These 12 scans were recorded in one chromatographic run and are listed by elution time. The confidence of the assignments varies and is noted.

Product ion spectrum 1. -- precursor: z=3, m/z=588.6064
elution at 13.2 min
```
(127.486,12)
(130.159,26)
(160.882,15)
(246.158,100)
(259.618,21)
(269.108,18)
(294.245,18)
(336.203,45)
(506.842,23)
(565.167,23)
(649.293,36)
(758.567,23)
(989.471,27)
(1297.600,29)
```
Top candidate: VVHMHGAC(cam)SHLSSDAR, low, 60%
Measured neutral mass: 1762.797 Da
Explained peaks:
246.16 → y2
259.62 → y5-NH3^2+
269.11 → HM internal
336.20 → b3
649.29 → y12^2+

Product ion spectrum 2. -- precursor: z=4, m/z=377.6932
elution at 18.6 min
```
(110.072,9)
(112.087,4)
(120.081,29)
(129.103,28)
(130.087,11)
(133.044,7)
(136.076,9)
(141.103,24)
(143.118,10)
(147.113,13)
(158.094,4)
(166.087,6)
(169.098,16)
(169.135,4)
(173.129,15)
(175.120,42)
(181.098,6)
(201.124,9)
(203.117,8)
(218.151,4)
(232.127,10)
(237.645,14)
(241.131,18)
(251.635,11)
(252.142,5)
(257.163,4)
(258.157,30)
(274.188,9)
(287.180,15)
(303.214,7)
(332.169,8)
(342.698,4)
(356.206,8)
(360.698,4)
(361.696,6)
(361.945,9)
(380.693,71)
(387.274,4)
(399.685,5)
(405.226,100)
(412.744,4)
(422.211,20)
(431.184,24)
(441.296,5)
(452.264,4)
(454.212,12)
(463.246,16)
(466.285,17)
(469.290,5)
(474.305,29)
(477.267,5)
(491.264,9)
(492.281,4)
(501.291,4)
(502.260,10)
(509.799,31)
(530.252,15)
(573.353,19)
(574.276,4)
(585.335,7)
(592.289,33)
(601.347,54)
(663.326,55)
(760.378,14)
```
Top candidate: TRFPVM(ox)PAEC(cam)KR, high, 99%
Bond coverage: 9 of 11; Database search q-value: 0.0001; Measured neutral mass: 1506.744 Da; Order taken from the database: T1-R2, P4-V5
Explained peaks:
112.09 → imm R-NH3
120.08 → imm F
133.04 → imm C(cam)
141.10 → PA-CO internal
158.09 → y1-NH3
169.10 → PA internal
175.12 → y1
203.12 → b3^2+
232.13 → y3^2+
241.13 → b2-NH3
258.16 → b2
303.21 → y2
332.17 → y5^2+
361.70 → precursor-CH4SO^4+
361.95 → precursor-CH4SO^4+ iso1
380.69 → y6^2+
405.23 → b3
422.21 → y7-CH4SO^2+
454.21 → y7^2+
463.25 → y3
573.35 → a5
574.28 → y4-H2O
592.29 → y4
601.35 → b5
663.33 → y5
760.38 → y6

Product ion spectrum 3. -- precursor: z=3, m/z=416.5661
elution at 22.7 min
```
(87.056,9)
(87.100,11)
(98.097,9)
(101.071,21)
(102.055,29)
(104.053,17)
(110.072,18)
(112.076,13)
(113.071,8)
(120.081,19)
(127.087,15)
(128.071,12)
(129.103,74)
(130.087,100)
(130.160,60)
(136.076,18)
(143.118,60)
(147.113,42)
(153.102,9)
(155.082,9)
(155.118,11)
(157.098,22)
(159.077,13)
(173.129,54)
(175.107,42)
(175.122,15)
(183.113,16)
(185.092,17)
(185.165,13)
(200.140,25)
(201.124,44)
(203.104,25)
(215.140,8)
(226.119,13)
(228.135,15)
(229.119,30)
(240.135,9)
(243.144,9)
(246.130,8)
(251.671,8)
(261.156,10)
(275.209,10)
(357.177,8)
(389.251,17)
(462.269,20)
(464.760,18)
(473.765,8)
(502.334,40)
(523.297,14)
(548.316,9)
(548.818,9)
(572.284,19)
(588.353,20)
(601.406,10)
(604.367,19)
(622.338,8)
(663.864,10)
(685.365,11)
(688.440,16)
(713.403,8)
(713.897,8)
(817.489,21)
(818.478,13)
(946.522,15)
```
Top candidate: TTVEESVLNKK, high, 99%
Bond coverage: 9 of 10; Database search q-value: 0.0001; Measured neutral mass: 1246.676 Da; Order taken from the database: none
Explained peaks:
87.06 → imm N
102.06 → imm E
129.10 → y1-H2O
130.09 → y1-NH3
147.11 → y1
175.11 → a2
185.09 → b2-H2O
203.10 → b2
251.67 → y4^2+
275.21 → y2
389.25 → y3
464.76 → y8-H2O^2+
473.77 → y8^2+
502.33 → y4
523.30 → y9^2+
601.41 → y5
688.44 → y6
817.49 → y7
946.52 → y8

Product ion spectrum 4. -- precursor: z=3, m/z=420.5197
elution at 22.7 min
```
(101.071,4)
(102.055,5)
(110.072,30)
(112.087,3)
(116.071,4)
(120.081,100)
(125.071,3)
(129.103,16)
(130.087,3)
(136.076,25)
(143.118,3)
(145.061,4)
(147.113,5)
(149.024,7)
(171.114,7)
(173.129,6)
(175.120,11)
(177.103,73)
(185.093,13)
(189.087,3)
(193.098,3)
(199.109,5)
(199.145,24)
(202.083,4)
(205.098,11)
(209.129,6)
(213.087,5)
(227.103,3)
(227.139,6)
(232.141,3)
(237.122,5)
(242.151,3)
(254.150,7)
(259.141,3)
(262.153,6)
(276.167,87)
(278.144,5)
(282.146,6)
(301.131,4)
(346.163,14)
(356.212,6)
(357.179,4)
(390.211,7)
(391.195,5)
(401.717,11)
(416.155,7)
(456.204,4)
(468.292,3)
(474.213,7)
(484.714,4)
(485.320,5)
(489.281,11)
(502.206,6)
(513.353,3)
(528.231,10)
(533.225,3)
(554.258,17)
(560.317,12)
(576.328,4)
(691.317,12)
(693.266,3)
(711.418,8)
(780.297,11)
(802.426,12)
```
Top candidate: GFSGGYHYDTR, high, 99%
Bond coverage: 8 of 10; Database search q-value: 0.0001; Measured neutral mass: 1258.537 Da; Order taken from the database: G1-F2, G5-Y6
Explained peaks:
110.07 → imm H
112.09 → imm R-NH3
120.08 → imm F
136.08 → imm Y
145.06 → SG internal
175.12 → y1
177.10 → a2
202.08 → SGG internal
205.10 → b2
259.14 → y2-NH3
276.17 → y2
301.13 → YH internal
346.16 → y5^2+
391.20 → y3
416.16 → HYD internal
456.20 → y7^2+
484.71 → y8^2+
528.23 → y9^2+
554.26 → y4
691.32 → y5

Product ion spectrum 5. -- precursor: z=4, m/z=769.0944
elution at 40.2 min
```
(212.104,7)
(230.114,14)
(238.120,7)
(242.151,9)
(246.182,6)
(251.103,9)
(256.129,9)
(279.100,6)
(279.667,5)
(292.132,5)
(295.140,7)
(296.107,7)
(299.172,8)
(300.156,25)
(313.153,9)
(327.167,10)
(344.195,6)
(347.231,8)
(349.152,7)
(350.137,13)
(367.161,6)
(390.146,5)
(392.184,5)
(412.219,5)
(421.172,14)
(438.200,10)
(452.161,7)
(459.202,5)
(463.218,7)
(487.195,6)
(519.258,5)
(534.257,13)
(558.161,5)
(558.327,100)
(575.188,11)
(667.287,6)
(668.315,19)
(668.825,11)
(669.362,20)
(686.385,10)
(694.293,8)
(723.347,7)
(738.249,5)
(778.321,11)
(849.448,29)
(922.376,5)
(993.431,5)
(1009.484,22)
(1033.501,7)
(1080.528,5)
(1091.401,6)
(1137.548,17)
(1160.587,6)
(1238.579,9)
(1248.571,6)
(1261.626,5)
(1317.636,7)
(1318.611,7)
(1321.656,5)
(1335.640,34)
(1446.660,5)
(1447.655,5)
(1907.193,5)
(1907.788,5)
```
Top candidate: AIDYAC(cam)GNGADC(cam)TQIQPTGAC(cam)YQPNTVK, high, 99%
Bond coverage: 14 of 27; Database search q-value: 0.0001; Measured neutral mass: 3072.348 Da; Order taken from the database: A1-D3, G7-G9, A10-Q16, G19-A20, P24-N25, V27-K28
Explained peaks:
212.10 → PN internal
230.11 → TQ internal
238.12 → PTG-H2O internal
242.15 → QI internal
246.18 → y2
251.10 → DY-CO internal
256.13 → PTG internal
279.10 → DY internal
279.67 → y5^2+
292.13 → YQ internal
295.14 → PNT-H2O internal
300.16 → b3
313.15 → PNT internal
327.17 → QPT internal
347.23 → y3
350.14 → DYA internal
390.15 → C(cam)TQ internal
392.18 → IDY internal
412.22 → PNTV internal
452.16 → C(cam)YQ internal
463.22 → b4
487.20 → PTGAC(cam) internal
534.26 → b5
558.33 → y5
669.36 → y6-NH3
686.39 → y6
694.29 → b6
723.35 → y13-H2O^2+
849.45 → y7
922.38 → b9
1009.48 → y8
1137.55 → y10
1238.58 → y11
1317.64 → y12-H2O
1318.61 → y12-NH3
1335.64 → y12
1446.66 → y13-NH3
1447.66 → y13-NH3 iso1

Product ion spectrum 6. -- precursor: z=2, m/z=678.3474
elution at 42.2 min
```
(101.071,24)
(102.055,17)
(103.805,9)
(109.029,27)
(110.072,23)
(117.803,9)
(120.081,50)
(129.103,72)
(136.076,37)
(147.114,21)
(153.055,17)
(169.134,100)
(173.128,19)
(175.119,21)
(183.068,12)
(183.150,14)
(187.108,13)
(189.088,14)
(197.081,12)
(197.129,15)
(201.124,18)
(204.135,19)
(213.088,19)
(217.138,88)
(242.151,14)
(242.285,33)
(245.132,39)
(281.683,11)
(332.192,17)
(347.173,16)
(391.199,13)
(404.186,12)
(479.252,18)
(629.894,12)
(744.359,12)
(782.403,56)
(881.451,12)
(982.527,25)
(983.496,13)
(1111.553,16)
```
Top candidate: LMETVSSLYQGK, high, 99%
Bond coverage: 6 of 11; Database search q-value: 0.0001; Measured neutral mass: 1354.680 Da; Order taken from the database: L1-M2, T4-V5, S6-Y9
Explained peaks:
101.07 → imm Q
102.06 → imm E
129.10 → y1-H2O
136.08 → imm Y
147.11 → y1
187.11 → y2-NH3
204.14 → y2
217.14 → a2
245.13 → b2
332.19 → y3
782.40 → y7
982.53 → y9
1111.55 → y10

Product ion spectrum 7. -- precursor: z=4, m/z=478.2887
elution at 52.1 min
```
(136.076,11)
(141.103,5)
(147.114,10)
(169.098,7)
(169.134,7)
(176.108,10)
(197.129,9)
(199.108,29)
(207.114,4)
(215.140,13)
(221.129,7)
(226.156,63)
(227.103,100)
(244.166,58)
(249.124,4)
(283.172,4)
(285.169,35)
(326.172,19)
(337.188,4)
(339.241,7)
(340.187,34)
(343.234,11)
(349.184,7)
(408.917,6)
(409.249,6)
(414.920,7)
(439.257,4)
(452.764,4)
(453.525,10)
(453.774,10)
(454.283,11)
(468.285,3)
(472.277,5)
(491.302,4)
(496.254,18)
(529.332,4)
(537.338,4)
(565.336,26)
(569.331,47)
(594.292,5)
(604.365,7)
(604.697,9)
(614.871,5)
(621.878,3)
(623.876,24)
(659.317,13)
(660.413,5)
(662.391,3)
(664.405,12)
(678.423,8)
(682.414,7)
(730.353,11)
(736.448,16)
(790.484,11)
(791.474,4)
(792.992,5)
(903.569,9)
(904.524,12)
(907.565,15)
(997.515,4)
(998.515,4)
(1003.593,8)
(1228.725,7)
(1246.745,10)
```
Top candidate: VPEIPKPELPKLPEVPK, high, 99%
Bond coverage: 12 of 16; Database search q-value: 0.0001; Measured neutral mass: 1909.126 Da; Order taken from the database: P5-K6, P7-L9, P10-K11
Explained peaks:
147.11 → y1
169.13 → a2
197.13 → b2
226.16 → y2-H2O
244.17 → y2
285.17 → y5^2+
326.17 → b3
339.24 → IPK internal
340.19 → PEI internal
343.23 → y3
439.26 → b4
453.53 → y16^4+
453.77 → y16^4+ iso1
454.28 → y8^2+
468.29 → EIPK internal
472.28 → y4
491.30 → y13^3+
565.34 → PEIPK internal
569.33 → y5
604.37 → y16^3+
604.70 → y16^3+ iso1
614.87 → b11^2+
623.88 → y11^2+
662.39 → PEIPKP internal
664.41 → b6
678.42 → PELPKL internal
682.41 → y6
736.45 → y13^2+
792.99 → y14^2+
907.57 → y8
1003.59 → b9
1228.73 → b11
1246.75 → y11

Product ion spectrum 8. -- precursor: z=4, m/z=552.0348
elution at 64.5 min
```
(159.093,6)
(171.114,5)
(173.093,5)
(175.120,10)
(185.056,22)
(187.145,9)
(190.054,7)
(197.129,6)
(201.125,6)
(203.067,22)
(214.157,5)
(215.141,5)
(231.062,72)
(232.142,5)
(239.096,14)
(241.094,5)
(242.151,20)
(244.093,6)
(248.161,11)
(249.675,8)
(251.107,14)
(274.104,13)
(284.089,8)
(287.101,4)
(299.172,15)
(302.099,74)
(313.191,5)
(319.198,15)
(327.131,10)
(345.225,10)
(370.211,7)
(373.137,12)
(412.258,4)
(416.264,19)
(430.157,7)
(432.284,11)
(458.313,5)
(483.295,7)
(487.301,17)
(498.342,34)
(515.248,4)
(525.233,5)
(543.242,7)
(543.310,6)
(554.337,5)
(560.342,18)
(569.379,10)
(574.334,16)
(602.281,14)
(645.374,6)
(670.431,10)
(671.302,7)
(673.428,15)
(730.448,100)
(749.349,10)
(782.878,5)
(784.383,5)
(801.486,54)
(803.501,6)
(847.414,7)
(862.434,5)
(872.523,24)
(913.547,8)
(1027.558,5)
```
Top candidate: SSSLDFNSVQLGGGDATAPLLR, low, 60%
Measured neutral mass: 2204.110 Da
Explained peaks:
175.12 → y1
244.09 → b3-H2O
249.68 → y4^2+
498.34 → y4
569.38 → y5
670.43 → y6
1027.56 → y11

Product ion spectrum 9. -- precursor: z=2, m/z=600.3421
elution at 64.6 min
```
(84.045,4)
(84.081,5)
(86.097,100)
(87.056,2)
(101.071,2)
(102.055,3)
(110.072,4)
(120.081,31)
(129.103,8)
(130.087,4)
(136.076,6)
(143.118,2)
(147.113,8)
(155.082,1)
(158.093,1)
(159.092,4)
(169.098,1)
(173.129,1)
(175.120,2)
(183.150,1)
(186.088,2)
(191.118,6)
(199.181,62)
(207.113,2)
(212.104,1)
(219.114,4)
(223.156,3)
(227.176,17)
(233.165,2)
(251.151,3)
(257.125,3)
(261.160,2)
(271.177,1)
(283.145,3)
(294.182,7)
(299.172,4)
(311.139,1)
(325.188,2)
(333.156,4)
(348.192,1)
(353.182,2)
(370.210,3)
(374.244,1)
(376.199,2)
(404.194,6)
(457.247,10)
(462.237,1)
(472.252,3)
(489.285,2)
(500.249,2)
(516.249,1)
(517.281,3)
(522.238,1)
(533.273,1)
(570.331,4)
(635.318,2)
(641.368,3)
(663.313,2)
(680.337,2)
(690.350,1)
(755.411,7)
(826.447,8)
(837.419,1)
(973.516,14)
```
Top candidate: LIFANALYFK, high, 98%
Bond coverage: 8 of 9; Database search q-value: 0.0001; Measured neutral mass: 1198.670 Da; Order taken from the database: none
Explained peaks:
84.08 → imm K-NH3
86.10 → imm L/I
87.06 → imm N
120.08 → imm F
129.10 → y1-H2O
130.09 → y1-NH3
136.08 → imm Y
147.11 → y1
158.09 → AN-CO internal
186.09 → AN internal
191.12 → FA-CO internal
199.18 → a2
219.11 → FA internal
227.18 → b2
233.17 → IF-CO internal
257.13 → ANA internal
261.16 → IF internal
283.15 → YF-CO internal
294.18 → y2
299.17 → NAL internal
311.14 → YF internal
333.16 → FAN internal
348.19 → ALY internal
370.21 → ANAL internal
374.24 → b3
404.19 → FANA internal
457.25 → y3
462.24 → NALY internal
570.33 → y4
641.37 → y5
755.41 → y6
826.45 → y7
973.52 → y8

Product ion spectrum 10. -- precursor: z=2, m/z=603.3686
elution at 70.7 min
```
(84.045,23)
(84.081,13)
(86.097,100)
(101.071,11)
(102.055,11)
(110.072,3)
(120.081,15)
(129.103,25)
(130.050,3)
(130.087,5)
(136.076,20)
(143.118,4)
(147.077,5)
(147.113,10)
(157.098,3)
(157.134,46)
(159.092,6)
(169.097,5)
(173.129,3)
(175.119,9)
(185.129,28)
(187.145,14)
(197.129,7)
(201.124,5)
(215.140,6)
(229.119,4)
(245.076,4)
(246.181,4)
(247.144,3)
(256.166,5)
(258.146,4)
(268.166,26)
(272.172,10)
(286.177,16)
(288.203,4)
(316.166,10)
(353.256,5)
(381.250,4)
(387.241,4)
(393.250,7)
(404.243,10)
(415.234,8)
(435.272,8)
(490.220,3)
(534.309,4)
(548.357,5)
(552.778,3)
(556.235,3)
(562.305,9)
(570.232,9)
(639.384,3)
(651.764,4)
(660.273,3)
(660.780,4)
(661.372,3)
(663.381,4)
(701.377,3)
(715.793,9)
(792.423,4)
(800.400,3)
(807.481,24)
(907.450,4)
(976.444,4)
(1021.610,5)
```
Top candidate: AITLPAFVFVK, high, 99%
Bond coverage: 7 of 10; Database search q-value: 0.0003; Measured neutral mass: 1204.723 Da; Order taken from the database: A1-I2, P5-A6, F7-V8
Explained peaks:
84.08 → imm K-NH3
86.10 → imm L/I
120.08 → imm F
129.10 → y1-H2O
130.09 → y1-NH3
147.11 → y1
157.13 → a2
169.10 → PA internal
185.13 → b2
187.15 → IT-CO internal
197.13 → IT-H2O internal
215.14 → IT internal
246.18 → y2
247.14 → FV internal
268.17 → b3-H2O
286.18 → b3
316.17 → PAF internal
381.25 → b4-H2O
393.25 → y3
404.24 → y7^2+
415.23 → PAFV internal
562.31 → PAFVF internal
639.38 → y5
661.37 → PAFVFV internal
807.48 → y7
1021.61 → y9
Probably mixed in: WQSIGSELDEDLFIR, charge 3, m/z 603.30; its peaks: y1 175.12, y2 288.20, y3 435.27, y4 548.36, y5 663.38, y6 792.42, y7 907.45

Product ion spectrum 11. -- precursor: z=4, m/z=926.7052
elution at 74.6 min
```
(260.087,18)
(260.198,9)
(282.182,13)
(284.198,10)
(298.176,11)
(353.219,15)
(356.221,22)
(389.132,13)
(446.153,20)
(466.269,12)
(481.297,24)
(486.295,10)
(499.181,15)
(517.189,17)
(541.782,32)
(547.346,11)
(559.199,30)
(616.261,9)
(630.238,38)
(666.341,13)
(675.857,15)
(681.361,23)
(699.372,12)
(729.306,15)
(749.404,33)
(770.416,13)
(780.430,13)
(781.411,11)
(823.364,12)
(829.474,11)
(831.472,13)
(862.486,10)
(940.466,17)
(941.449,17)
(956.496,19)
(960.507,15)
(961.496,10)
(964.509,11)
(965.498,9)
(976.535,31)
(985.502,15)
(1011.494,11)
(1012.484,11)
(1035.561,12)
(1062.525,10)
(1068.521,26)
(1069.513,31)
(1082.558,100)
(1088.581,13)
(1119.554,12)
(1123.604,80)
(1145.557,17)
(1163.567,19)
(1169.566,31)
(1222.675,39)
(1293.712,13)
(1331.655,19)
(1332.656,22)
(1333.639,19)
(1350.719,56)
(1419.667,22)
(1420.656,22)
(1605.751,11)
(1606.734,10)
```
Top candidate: GILTTDTC(cam)SLTPAIAAAGSPVTWSYTGAC(cam)VTNGYVK, fairly high, 90%
Bond coverage: 14 of 35; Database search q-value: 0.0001; Measured neutral mass: 3702.792 Da; Order taken from the database: G1-L3, D6-L10, P12-A13, I14-T22, S24-Y25, T31-N32, G33-K36
Explained peaks:
284.20 → b3
466.27 → y4
486.30 → b5
681.36 → y6
780.43 → y7
940.47 → y8
1011.49 → y9
1062.53 → b10
1068.52 → y10
1145.56 → b11-H2O
1163.57 → b11
1169.57 → y11
1331.66 → b13
1332.66 → b13 iso1
1419.67 → y13
1605.75 → y14

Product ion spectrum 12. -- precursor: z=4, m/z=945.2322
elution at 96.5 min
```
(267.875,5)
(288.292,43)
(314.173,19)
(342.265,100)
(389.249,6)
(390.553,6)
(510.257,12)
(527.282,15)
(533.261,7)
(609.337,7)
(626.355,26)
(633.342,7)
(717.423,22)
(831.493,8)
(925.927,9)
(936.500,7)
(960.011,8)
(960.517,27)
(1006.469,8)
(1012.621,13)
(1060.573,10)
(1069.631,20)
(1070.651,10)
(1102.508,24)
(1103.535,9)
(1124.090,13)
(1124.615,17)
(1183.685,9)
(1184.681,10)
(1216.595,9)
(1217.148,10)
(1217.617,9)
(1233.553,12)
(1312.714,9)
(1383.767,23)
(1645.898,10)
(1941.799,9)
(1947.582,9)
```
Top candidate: LEAVNVSMEEMLNAGATVVSSYVAENGPVVTLNNKK, fairly high, 90%
Bond coverage: 15 of 35; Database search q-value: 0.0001; Measured neutral mass: 3776.900 Da; Order taken from the database: L1-A3, V4-N5, S7-E10, L12-A14, G15-V18, V19-S21, Y22-V23, P28-V30, T31-N33, N34-K36
Explained peaks:
314.17 → b3
389.25 → y3
510.26 → b5-NH3
527.28 → b5
626.36 → b6
717.42 → y6
960.01 → y18^2+
1012.62 → y9
1069.63 → y10
1102.51 → b10
1124.09 → y22^2+
1183.69 → y11
1184.68 → y11 iso1
1233.55 → b11
1312.71 → y12
1383.77 → y13
1645.90 → y15

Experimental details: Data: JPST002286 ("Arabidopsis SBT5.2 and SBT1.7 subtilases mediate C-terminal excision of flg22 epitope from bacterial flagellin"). The study sought Arabidopsis apoplastic proteases that cleave bacterial flagellin at the C-terminus of the flg22 epitope. Proteins secreted into submerged culture medium were separated by native two-dimensional electrophoresis, active gel pieces were found with a fluorescence-quenching substrate and identified by in-gel digestion proteomics. Flagellin digests made with medium from wild-type and subtilase mutant plants were compared, and the leaf apoplast proteome was compared with the submerged culture medium proteome. Recorded for this sample: organism: Arabidopsis thaliana; strain: Columbia; material: submerged culture medium; genotype: wild type; medium: B5 liquid medium with 1% sucrose; extract: Lys-C/trypsin digest. Proteolytic enzyme: trypsin. Mass spectrometer Q Exactive, fragmentation HCD.